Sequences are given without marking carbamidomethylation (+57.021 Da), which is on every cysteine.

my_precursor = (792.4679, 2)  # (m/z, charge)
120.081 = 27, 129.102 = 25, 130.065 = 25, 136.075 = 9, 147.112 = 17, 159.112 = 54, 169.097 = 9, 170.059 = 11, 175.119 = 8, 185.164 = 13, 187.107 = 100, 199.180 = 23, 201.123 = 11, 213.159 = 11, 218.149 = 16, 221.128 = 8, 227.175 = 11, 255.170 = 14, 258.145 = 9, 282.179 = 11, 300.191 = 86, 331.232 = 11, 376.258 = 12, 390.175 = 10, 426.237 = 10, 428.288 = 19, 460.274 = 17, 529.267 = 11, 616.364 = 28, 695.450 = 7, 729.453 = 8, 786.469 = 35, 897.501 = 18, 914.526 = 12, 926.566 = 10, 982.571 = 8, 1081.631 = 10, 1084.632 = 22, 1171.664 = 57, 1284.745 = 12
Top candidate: SVLISGLQGLGVEIAK
Reliability: firm
Lower-ranked matches: -
Molecular formula: C71H126N18O22 | Mass error: -5.1 ppm | Bond coverage: 12 of 15 | Specificity: one end was not made by the enzyme
Assigned peaks:
120.081 = 27 [n/a], 129.102 = 25 [y_1-H2O], 130.065 = 25 [n/a], 136.075 = 9 [n/a], 147.112 = 17 [y_1], 159.112 = 54 [a_2], 169.097 = 9 [b_2-H2O], 170.059 = 11 [n/a], 175.119 = 8 [n/a], 185.164 = 13 [internal VL-CO], 187.107 = 100 [b_2], 199.180 = 23 [internal LI-CO], 201.123 = 11 [y_2-NH3], 213.159 = 11 [internal VL], 218.149 = 16 [y_2], 221.128 = 8 [n/a], 227.175 = 11 [internal LI], 255.170 = 14 [n/a], 258.145 = 9 [internal ISG], 282.179 = 11 [b_3-H2O], 300.191 = 86 [b_3], 331.232 = 11 [y_3], 376.258 = 12 [n/a], 390.175 = 10 [n/a], 426.237 = 10 [n/a], 428.288 = 19 [n/a], 460.274 = 17 [y_4], 529.267 = 11 [n/a], 616.364 = 28 [y_6], 695.450 = 7 [n/a], 729.453 = 8 [y_7], 786.469 = 35 [y_8], 897.501 = 18 [y_9-NH3], 914.526 = 12 [y_9], 926.566 = 10 [n/a], 982.571 = 8 [n/a], 1081.631 = 10 [n/a], 1084.632 = 22 [y_11], 1171.664 = 57 [y_12], 1284.745 = 12 [y_13]

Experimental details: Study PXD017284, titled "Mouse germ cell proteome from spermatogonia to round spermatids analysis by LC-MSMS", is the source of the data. Sample source (organism): Mus musculus. Sample conditions: material: male germ cells; fraction: fraction 5. Proteins were cut into peptides with trypsin. Acquisition details: instrument Q Exactive HF, fragmentation HCD.